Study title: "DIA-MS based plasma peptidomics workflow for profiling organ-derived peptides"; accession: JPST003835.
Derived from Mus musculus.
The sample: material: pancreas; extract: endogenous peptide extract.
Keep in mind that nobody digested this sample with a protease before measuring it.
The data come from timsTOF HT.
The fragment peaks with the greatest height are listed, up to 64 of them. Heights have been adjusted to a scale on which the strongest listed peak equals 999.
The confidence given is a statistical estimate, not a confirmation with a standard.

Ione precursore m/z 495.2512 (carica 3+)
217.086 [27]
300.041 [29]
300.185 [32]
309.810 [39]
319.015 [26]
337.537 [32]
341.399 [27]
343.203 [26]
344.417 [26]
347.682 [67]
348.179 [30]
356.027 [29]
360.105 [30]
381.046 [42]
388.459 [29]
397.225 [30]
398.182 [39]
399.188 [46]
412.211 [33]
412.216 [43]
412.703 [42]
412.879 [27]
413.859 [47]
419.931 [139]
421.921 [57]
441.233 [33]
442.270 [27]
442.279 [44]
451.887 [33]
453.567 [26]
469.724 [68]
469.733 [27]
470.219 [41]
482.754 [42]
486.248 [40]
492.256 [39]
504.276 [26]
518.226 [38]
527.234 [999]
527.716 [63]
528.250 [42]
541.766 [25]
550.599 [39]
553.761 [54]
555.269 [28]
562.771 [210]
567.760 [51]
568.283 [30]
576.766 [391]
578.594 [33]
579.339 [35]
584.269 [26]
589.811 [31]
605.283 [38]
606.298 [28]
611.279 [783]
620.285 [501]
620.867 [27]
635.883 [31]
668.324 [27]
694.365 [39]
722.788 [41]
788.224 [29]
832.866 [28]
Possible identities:
1. RVSVHDEDDVSLI (secure)
Modifications: none; Monoisotopic mass: 1482.7314 Da; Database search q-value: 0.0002
Fragment annotation: b9++ at 527.234 | b11-H2O++ at 611.279 | b11++ at 620.285 | b10++ at 576.766 | b8++ at 469.724 | b6++ at 347.682 | b10-H2O++ at 567.760 | b4 at 442.279 | b6 at 694.365 | b9-H2O++ at 518.226 | b5 at 579.339 | b7++ at 412.211 | int(DED) at 360.105 | b12-NH3++ at 668.324 | b3 at 343.203